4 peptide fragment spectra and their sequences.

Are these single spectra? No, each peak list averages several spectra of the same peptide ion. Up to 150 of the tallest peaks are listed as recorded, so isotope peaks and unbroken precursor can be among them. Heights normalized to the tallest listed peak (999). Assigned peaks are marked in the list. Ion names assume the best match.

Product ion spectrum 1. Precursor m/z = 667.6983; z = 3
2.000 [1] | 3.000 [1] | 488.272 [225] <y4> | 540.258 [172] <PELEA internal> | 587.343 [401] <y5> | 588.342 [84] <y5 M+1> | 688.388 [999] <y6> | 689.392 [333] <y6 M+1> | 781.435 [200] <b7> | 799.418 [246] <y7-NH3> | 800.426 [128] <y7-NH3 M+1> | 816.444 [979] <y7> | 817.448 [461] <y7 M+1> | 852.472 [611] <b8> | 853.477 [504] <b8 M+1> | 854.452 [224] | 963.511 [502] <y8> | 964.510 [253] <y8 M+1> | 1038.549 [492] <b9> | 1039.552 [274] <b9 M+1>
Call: LAKPELEAWFQTVNLNK
Match probability: 90%
Formula: C93H145N23O26
Monoisotopic mass: 2000.0731 Da
Cleavages seen: 7 of 16
Residues the ladder does not order: L1-E7, N14-K17

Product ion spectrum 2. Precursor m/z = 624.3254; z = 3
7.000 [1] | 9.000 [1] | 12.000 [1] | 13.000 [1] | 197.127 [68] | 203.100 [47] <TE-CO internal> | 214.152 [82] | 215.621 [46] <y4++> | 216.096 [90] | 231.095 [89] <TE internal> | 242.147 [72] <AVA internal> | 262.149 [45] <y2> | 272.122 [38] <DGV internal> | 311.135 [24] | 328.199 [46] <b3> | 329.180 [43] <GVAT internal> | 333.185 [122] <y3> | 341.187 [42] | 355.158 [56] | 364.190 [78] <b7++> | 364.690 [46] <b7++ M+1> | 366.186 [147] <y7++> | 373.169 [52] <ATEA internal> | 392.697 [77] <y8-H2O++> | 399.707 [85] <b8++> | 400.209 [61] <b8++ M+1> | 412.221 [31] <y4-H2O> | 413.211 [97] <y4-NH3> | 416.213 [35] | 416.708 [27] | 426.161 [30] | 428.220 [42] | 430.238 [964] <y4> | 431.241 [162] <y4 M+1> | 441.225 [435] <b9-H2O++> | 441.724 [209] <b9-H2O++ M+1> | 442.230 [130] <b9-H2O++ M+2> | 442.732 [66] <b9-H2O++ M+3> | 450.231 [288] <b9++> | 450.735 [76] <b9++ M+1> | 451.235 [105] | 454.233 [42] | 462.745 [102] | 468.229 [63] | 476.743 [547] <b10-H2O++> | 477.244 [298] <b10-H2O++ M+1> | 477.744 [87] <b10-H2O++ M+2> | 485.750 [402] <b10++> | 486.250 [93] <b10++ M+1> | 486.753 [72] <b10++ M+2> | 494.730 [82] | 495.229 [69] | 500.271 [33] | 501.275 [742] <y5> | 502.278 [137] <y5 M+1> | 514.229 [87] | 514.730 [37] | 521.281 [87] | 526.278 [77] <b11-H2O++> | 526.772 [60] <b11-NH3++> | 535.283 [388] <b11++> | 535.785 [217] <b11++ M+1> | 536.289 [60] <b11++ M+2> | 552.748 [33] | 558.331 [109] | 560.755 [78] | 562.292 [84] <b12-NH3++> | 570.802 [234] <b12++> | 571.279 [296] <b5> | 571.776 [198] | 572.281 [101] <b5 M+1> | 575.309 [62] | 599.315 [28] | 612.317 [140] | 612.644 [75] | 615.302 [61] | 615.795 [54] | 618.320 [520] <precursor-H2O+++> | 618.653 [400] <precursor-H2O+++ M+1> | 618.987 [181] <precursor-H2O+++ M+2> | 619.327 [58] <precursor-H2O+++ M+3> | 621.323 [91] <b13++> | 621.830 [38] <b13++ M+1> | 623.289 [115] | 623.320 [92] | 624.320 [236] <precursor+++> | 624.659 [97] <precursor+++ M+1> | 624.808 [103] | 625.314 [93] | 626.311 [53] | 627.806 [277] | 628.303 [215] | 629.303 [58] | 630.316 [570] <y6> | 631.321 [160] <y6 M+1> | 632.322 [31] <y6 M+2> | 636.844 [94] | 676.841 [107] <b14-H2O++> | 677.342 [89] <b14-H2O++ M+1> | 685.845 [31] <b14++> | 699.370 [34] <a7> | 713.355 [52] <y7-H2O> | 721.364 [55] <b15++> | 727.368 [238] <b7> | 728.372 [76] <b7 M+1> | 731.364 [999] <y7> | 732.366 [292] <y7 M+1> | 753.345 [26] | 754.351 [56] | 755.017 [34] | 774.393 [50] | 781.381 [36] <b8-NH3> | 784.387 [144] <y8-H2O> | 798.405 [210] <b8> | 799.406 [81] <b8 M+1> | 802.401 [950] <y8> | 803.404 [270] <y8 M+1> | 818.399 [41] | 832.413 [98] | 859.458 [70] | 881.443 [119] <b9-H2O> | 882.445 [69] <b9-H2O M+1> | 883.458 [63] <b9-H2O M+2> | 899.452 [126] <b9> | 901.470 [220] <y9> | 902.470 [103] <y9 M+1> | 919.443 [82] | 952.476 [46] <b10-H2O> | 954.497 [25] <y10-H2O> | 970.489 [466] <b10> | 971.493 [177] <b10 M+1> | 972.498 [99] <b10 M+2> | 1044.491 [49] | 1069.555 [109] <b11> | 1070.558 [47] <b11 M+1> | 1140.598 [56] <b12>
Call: KQAQDGVATAVATEAPASR
Match probability: 99%
Formula: C77H131N25O29
Monoisotopic mass: 1869.9545 Da
Cleavages seen: 13 of 18
Organism: Zea mays
Residues the ladder does not order: K1-A3, Q4-D5, G6-V7, S18-R19

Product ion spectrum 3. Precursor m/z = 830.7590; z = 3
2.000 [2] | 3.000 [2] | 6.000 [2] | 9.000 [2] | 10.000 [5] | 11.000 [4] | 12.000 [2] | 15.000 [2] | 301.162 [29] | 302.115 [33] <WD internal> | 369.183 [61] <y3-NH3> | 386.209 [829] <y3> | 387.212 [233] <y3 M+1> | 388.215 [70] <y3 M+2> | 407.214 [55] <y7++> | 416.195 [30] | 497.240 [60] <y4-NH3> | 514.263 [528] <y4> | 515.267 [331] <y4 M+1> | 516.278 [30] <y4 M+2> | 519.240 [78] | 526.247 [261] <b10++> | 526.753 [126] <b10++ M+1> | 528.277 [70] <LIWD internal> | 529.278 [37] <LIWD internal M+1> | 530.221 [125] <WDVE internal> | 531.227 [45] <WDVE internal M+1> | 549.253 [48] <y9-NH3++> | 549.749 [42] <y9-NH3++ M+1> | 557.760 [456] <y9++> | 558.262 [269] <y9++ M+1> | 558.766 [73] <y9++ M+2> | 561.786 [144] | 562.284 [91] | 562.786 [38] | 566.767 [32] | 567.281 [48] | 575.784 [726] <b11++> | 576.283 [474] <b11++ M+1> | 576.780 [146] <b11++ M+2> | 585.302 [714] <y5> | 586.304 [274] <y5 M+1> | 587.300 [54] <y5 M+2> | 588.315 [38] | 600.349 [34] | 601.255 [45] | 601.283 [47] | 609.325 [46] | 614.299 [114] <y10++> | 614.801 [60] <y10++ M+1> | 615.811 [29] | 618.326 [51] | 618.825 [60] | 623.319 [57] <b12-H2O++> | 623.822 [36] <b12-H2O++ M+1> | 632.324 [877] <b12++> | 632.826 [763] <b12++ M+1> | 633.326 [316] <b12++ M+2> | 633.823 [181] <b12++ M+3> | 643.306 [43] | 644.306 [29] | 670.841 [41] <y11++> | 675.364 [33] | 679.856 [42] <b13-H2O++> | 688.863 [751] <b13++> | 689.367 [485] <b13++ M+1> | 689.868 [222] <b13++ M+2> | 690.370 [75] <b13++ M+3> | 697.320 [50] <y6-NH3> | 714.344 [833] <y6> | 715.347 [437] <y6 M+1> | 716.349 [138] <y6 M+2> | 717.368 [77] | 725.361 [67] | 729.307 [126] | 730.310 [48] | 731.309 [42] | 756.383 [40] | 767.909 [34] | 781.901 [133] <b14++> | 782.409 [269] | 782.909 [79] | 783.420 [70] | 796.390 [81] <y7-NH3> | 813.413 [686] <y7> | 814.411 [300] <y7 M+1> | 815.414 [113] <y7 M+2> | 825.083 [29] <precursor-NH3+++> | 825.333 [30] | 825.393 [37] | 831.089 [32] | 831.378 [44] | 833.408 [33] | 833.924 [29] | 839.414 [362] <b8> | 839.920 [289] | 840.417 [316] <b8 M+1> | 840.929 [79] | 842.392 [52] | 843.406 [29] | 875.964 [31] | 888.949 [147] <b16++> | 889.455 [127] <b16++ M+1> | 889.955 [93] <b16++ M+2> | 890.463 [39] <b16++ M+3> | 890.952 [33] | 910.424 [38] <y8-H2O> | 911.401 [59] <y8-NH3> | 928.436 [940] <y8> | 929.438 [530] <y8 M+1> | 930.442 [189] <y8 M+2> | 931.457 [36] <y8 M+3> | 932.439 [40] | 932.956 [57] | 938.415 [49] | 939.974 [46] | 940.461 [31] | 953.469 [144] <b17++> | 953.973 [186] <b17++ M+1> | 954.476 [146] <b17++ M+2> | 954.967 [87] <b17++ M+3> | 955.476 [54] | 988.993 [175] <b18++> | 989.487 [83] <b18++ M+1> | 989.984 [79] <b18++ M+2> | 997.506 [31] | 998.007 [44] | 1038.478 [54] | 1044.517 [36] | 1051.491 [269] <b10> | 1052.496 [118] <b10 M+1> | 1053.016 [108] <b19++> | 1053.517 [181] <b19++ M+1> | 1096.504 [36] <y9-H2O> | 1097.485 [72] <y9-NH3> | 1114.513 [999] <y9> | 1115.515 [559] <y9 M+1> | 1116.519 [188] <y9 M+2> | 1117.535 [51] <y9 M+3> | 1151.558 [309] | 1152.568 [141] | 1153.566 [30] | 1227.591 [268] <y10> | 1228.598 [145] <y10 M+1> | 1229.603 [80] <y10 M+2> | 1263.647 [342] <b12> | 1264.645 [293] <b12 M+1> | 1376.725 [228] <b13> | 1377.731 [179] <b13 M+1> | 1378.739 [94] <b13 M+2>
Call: IIATHTDSPN(deam)VLIWDVEAQPNR
Match probability: 99%
Formula: C110H172N30O36
Monoisotopic mass: 2489.2551 Da
Cleavages seen: 11 of 21
Residues the ladder does not order: I1-S8, P9-N10, P20-R22

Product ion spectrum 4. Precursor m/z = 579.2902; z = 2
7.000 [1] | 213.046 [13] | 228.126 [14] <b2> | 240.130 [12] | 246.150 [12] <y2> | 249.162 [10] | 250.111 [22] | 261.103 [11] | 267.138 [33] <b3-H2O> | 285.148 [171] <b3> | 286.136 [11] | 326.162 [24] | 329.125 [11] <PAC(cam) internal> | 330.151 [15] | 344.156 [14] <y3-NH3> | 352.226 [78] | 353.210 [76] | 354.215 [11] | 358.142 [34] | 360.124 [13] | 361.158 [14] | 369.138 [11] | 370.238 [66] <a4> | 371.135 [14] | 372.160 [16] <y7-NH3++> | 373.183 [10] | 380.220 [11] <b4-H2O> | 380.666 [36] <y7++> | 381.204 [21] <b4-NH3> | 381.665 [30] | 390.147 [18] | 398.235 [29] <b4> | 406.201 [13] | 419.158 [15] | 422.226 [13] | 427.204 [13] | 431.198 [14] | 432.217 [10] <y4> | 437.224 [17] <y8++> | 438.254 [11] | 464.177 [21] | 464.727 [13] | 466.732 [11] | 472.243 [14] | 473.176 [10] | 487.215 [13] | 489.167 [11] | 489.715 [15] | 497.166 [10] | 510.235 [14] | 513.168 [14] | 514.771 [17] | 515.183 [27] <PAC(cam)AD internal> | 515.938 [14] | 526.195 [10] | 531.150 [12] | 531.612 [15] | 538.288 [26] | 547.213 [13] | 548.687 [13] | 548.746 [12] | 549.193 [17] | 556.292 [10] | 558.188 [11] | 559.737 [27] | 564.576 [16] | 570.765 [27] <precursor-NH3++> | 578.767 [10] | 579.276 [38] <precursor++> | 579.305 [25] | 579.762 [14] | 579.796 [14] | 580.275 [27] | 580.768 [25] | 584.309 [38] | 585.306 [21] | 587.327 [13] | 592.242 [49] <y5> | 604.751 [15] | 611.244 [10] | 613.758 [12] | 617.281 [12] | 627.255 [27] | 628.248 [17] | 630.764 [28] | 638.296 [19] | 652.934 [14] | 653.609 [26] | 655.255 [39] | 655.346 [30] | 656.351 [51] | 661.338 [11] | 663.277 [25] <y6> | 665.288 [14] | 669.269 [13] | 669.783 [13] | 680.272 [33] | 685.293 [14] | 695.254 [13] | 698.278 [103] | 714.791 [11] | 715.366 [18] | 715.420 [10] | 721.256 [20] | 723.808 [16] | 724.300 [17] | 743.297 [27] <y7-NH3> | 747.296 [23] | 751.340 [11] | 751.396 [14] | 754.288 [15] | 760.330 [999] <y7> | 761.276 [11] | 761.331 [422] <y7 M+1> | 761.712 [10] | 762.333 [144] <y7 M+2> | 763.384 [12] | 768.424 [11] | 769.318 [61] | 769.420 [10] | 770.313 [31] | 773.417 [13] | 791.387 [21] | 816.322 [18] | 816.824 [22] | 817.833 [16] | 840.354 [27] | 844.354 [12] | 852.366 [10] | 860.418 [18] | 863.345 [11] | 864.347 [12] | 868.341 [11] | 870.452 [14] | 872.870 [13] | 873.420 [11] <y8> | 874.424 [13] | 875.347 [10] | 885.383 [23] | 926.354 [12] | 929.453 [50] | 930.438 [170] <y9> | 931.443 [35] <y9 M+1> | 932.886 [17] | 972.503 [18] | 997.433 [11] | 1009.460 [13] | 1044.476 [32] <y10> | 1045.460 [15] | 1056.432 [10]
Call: INGIPAC(cam)ADAR
Match probability: 99%
Formula: C47H80N16O16S
Monoisotopic mass: 1156.5659 Da
Cleavages seen: 8 of 10
Residues the ladder does not order: A8-D9, A10-R11

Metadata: organism=Zea mays. The fragments were produced by CID.